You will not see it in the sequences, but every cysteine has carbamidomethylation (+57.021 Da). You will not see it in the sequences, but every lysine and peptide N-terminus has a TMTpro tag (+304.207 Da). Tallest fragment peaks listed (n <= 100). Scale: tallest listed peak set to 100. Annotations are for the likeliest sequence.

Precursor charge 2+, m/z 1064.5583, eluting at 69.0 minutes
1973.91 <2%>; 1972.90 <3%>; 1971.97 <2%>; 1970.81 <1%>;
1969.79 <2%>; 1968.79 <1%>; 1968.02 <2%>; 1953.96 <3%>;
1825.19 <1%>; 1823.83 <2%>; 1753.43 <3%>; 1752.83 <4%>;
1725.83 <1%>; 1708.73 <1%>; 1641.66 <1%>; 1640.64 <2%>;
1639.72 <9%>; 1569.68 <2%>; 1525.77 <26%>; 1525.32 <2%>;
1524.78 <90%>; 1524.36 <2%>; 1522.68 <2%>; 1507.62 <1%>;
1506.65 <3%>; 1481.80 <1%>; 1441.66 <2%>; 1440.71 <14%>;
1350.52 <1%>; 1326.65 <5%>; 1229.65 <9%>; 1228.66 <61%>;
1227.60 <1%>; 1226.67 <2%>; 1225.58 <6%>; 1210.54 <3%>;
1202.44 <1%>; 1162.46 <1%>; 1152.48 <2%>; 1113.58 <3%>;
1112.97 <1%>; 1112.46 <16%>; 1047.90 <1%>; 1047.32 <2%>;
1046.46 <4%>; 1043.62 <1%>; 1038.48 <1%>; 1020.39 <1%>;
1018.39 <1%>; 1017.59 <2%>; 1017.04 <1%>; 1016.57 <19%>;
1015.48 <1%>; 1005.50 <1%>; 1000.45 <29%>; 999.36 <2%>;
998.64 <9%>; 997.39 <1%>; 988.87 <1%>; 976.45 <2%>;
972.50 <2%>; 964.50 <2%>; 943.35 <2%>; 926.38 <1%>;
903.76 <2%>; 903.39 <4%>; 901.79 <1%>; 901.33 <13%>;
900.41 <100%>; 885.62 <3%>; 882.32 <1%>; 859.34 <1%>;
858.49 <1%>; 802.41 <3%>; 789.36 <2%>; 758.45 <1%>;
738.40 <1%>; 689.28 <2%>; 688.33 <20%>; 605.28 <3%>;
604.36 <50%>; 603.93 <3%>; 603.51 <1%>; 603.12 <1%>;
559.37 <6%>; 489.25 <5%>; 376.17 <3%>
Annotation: 559.37 [y5] | 688.33 [y6] | 900.41 [y8] | 1112.46 [y10] | 1225.58 [y11] | 1326.65 [y12] | 1524.78 [y14] | 1639.72 [y15] | 1752.83 [y16] | 376.17 [b1] | 489.25 [b2] | 604.36 [b3] | 802.41 [b5] | 903.39 [b6] | 1016.57 [b7] | 1113.58 [b8] | 1228.66 [b9] | 1440.71 [b11] | 1569.68 [b12] | 1725.83 [b14] | 1953.96 [b16] | 1506.65 [y14-H2O] | 885.62 [b6-H2O] | 998.64 [b7-H2O] | 1210.54 [b9-H2O] | 605.28 [b3 iso1] | 689.28 [y6 iso1] | 901.33 [y8 iso1] | 1226.67 [y11 iso1] | 1229.65 [b9 iso1] | 1441.66 [b11 iso1] | 1640.64 [y15 iso1]
Shortlist:
  AIDPTTLPDPDEGVVER | 0.99
PTMs: only the fixed ones
Theoretical neutral mass: 2127.1020 Da
Share of listed intensity explained: 77%
Protein match: Low molecular weight protein-tyrosine-phosphatase Wzb (KY5_5481, A0A291QFL0)
Protein's organism: Streptomyces formicae
Order not shown by the fragments: P4-T5, P10-D11, G13-V14, V15-E16

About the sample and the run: The sample under study is from Streptomyces formicae. Proteins were digested with trypsin. The measurements used Orbitrap Eclipse as the mass spectrometer and CID for fragmentation. Fragments were measured at unit resolution, so match them within 0.5 m/z.